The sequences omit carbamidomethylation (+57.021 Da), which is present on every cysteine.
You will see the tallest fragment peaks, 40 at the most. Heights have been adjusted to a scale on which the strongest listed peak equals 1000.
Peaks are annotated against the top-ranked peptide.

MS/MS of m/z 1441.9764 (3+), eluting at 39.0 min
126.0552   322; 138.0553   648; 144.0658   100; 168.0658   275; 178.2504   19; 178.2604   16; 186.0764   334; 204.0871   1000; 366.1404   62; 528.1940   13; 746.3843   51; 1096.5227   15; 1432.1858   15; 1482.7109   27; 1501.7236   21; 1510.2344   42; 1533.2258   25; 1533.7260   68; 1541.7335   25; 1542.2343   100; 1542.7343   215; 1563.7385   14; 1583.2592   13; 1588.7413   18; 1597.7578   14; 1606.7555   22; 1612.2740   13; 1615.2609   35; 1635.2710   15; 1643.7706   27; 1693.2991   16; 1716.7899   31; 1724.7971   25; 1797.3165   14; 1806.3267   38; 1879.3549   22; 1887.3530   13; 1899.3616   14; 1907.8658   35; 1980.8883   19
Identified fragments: no ion series assigned
Likeliest peptide: no confident match
Observed mass: 4322.907 Da

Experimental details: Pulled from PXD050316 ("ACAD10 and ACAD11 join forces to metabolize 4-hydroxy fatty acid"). Organism(s): Homo sapiens. The sample: material: cell lysate affinity pull-down; extract: anti-HA pull-down. The peptides result from digestion with Glu-C. Fragment spectra were generated by HCD and measured on Orbitrap Fusion Lumos.